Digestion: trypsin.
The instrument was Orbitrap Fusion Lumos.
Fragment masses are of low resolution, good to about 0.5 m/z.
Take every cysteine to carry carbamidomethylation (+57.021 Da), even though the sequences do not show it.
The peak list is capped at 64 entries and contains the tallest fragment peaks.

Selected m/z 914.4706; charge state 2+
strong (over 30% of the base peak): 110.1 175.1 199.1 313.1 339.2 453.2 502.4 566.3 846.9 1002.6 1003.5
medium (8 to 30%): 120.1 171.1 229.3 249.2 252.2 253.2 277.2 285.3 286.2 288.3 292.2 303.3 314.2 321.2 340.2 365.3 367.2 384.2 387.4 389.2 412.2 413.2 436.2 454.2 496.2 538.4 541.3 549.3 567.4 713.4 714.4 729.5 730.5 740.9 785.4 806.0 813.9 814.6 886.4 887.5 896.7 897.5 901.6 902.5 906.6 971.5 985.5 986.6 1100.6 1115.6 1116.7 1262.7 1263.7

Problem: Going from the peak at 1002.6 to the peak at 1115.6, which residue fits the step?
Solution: Observed difference: 113.0. Matching residue: leucine or isoleucine (L/I). Residue mass: 113.1.

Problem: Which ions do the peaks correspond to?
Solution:
ion	m/z
y1+	175.1
y2+	288.3
y3+	387.4
y4+	502.4
y6+	729.5
y8+	901.6
y9+	1002.6
y10+	1115.6
y11+	1262.7
y14++	813.9
b3+	339.2
b4+	453.2
b5+	566.3
b6+	713.4
y9-NH3+	985.5
b3-H2O+	321.2
b4-NH3+	436.2
b5-NH3+	549.3
a5+	538.4
immonium H	110.1
immonium F	120.1
b4+ iso1	454.2
b5+ iso1	567.4
y8+ iso1	902.5

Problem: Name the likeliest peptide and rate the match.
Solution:
* NSHNLFLTGDNLDVLR | very strong, 99%

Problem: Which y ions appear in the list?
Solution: y1, y2, y3, y4, y6, y8, y9, y10, y11 and y14.

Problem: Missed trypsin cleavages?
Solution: No missed cleavages.